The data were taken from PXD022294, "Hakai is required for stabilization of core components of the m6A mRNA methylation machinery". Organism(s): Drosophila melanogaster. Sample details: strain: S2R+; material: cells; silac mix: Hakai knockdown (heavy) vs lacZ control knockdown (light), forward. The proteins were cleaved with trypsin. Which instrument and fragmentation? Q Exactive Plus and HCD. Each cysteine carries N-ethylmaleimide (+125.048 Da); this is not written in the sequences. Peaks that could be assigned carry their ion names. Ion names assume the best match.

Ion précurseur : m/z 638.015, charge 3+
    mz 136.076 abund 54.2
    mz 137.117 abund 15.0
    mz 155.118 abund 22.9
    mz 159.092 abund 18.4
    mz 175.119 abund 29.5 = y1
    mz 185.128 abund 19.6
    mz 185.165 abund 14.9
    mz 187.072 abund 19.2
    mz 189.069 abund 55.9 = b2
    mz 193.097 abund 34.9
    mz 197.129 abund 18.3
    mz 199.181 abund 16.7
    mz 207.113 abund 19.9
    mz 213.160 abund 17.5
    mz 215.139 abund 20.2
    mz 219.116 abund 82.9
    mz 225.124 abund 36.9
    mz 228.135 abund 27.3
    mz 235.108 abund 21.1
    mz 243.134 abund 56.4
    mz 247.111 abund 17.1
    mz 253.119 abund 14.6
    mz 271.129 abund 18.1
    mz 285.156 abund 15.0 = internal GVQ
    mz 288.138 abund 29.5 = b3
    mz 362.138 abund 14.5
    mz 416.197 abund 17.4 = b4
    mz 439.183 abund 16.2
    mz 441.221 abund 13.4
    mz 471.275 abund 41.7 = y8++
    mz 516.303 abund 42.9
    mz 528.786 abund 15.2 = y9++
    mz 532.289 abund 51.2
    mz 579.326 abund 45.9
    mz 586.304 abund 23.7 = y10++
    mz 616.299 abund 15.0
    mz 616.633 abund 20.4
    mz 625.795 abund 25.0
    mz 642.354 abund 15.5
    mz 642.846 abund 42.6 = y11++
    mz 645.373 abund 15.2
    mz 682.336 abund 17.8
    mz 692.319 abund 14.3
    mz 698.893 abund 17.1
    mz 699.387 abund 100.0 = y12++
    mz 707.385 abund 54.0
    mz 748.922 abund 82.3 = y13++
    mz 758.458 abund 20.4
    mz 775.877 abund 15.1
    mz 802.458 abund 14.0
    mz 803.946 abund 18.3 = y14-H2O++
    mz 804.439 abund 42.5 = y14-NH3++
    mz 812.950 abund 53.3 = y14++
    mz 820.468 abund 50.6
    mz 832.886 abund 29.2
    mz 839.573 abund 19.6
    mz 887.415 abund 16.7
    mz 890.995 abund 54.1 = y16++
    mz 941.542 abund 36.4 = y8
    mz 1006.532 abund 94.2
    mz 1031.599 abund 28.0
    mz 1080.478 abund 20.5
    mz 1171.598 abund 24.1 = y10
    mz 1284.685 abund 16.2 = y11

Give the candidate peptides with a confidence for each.
1) MGVQVLIN[+0.9840]DPDKLEAIR (confidence 99%)

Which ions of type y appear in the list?
y1, y8, y9, y10, y11, y12, y13, y14 and y16.

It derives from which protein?
T-complex protein 1 subunit alpha (CCT1, P12613), residues 251 to 267.

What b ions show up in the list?
b2, b3 and b4.